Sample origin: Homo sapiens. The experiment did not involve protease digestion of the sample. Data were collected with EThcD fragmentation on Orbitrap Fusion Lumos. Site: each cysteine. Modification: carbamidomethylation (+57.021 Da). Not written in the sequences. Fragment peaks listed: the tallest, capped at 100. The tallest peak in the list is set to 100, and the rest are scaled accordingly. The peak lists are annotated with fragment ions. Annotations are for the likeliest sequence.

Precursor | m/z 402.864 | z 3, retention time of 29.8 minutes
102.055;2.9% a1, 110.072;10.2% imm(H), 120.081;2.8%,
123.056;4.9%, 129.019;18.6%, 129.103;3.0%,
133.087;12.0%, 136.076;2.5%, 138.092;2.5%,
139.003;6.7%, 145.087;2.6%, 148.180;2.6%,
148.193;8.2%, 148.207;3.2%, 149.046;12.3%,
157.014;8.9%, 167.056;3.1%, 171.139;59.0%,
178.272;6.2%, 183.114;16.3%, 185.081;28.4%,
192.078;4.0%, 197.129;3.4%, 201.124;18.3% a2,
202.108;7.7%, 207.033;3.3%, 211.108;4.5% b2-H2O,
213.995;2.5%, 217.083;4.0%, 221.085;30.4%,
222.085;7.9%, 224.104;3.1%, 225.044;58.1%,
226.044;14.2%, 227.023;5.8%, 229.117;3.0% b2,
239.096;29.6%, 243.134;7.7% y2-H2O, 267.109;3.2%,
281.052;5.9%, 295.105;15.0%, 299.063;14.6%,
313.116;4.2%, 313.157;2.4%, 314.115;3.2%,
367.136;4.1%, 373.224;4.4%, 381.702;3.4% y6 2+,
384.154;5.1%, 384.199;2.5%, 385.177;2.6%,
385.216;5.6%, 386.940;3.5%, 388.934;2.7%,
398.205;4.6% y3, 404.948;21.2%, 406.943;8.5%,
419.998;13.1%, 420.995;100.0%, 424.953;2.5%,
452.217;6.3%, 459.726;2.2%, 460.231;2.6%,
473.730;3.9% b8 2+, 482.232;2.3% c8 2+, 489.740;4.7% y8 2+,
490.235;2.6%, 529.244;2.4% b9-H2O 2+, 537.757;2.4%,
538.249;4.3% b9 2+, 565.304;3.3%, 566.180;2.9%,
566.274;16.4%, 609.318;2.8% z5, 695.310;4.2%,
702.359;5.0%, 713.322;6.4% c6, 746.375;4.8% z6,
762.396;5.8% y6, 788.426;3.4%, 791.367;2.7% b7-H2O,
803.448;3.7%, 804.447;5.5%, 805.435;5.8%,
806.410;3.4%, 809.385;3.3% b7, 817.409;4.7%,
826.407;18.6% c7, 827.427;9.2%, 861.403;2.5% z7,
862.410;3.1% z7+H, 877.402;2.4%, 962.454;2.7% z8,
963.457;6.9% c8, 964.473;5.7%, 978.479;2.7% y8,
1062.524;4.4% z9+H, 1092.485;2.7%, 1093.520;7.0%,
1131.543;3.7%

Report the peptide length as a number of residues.
Its length is 10 residues.

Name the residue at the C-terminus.
It is leucine or isoleucine (L/I).

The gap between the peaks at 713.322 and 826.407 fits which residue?
The gap comes to 113.085. The residue that fits is leucine or isoleucine (L/I), residue mass 113.084.

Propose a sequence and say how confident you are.
EVTDHNLHEL
Estimated confidence: 99%

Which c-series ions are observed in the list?
c6, c7 and c8.

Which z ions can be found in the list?
z5, z6, z7 and z8.

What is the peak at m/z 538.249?
The peak at m/z 538.249 comes from b9 2+, that is, the first 9 residues (EVTDHNLHE), charge 2+.